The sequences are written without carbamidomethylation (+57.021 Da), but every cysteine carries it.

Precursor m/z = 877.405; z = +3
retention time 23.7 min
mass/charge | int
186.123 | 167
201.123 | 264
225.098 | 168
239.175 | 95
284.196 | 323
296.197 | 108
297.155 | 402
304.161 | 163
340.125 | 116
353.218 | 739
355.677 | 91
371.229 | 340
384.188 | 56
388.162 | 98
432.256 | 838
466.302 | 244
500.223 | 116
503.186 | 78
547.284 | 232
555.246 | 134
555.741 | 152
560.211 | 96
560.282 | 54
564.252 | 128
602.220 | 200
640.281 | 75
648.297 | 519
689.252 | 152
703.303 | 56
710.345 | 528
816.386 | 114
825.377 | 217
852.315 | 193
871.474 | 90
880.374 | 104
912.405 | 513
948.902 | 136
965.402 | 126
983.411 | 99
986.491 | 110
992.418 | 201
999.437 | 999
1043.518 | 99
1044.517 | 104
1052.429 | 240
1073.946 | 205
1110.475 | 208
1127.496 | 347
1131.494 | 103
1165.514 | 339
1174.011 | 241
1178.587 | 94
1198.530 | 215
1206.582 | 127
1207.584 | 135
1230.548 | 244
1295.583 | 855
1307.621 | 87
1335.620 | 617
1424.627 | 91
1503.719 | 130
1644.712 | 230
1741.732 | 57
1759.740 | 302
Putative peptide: AVISIYSHN[+0.9840]GYEPAQSSDYDKER
Conf.: 99%
Alternatives: none found
PTMs: deamidation on N9; Matched intensity: 86%; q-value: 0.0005; Measured neutral mass: 2629.193 Da
Annotated peaks: y2 (304.161) | y3 (432.256) | y4 (547.284) | y5 (710.345) | y5^2 (355.677) | y6 (825.377) | y7 (912.405) | y8 (999.437) | y8^2 (500.223) | y9 (1127.496) | y9^2 (564.252) | y10 (1198.530) | y11 (1295.583) | y11^2 (648.297) | y12 (1424.627) | y14 (1644.712) | y15 (1759.740) | y15^2 (880.374) | y16^2 (948.902) | y17^2 (992.418) | y18^2 (1073.946) | y20^2 (1174.011) | y21^2 (1230.548) | b3 (284.196) | b4 (371.229) | b8 (871.474) | b9 (986.491) | b10 (1043.518) | b11 (1206.582) | b12 (1335.620) | b14 (1503.719) | b15^2 (816.386) | y9-NH3 (1110.475) | y9-H2O^2 (555.246) | y9-NH3^2 (555.741) | y15-H2O (1741.732) | y17-H2O^2 (983.411) | b4-H2O (353.218) | b5-H2O (466.302) | a11 (1178.587) | a12 (1307.621) | int(IS) (201.123) | int(SH) (225.098) | int(PAQ) (297.155) | int(SHN[+0.9840]) (340.125) | int(PAQS) (384.188) | int(YSH) (388.162) | int(YSHN[+0.9840]) (503.186) | b10+i (1044.517) | b11+i (1207.584)

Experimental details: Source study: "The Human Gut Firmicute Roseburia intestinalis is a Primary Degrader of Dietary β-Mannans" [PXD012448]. The material is from Roseburia intestinalis L1-82. Conditions of this sample: strain: L1-82; genome: PRJNA30005; medium: YCFA with 0.5% glucose; time: mid-exponential phase. Digestion of the proteins employed trypsin. Fragment spectra were generated by HCD and measured on Q Exactive.